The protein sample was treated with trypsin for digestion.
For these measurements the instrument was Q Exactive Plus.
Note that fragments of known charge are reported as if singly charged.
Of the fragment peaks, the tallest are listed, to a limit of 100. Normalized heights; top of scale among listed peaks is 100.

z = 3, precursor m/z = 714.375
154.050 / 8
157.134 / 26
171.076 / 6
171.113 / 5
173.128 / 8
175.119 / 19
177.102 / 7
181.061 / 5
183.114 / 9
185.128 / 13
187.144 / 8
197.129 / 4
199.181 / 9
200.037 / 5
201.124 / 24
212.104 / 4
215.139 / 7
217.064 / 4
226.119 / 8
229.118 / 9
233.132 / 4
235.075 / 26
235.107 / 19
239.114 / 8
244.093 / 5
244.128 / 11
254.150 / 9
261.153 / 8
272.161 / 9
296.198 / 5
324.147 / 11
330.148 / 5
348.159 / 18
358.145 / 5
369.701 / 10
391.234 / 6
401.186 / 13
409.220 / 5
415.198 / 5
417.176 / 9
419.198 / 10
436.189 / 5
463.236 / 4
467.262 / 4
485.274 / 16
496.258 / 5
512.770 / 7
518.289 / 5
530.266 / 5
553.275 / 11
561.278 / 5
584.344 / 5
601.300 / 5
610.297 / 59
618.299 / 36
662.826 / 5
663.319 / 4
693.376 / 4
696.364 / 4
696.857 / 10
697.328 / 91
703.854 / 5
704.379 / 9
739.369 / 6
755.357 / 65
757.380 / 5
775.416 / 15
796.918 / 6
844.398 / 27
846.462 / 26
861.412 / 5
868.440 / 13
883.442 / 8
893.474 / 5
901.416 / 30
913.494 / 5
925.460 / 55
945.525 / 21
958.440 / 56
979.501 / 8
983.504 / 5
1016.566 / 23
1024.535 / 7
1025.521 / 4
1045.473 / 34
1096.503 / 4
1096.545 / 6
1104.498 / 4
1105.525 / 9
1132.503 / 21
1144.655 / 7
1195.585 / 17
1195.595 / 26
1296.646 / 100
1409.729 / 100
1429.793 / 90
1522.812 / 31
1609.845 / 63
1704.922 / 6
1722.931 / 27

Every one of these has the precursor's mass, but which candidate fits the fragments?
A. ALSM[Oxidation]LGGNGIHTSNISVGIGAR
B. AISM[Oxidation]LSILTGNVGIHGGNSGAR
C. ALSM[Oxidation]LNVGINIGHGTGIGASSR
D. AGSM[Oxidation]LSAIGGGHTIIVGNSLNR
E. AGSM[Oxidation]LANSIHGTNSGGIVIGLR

Answer: B

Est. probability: 0.99
Peaks accounted for: 175.12 -> y1 | 561.28 -> y6 | 618.30 -> y7 | 755.36 -> y8 | 868.44 -> y9 | 925.46 -> y10 | 463.24 -> y10(2+) | 1024.54 -> y11 | 512.77 -> y11(2+) | 1195.60 -> y13 | 1296.65 -> y14 | 1409.73 -> y15 | 1522.81 -> y16 | 1609.85 -> y17 | 1722.93 -> y18 | 185.13 -> b2 | 272.16 -> b3 | 419.20 -> b4 | 696.36 -> y15-H2O(2+) | 696.86 -> y15-NH3(2+) | 796.92 -> y17-NH3(2+) | 1704.92 -> y18-H2O | 254.15 -> b3-H2O | 401.19 -> b4-H2O | 601.30 -> b6-H2O | 157.13 -> a2 | 171.11 -> int. GI | 173.13 -> int. IS-CO | 183.11 -> int. IS-H2O | 187.14 -> int. LT-CO | 197.13 -> int. LT-H2O | 201.12 -> int. IS | 215.14 -> int. LT | 217.06 -> int. SM[Oxidation]-H2O | 235.08 -> int. SM[Oxidation] | 330.15 -> int. ISM[Oxidation]-H2O | 348.16 -> int. ISM[Oxidation]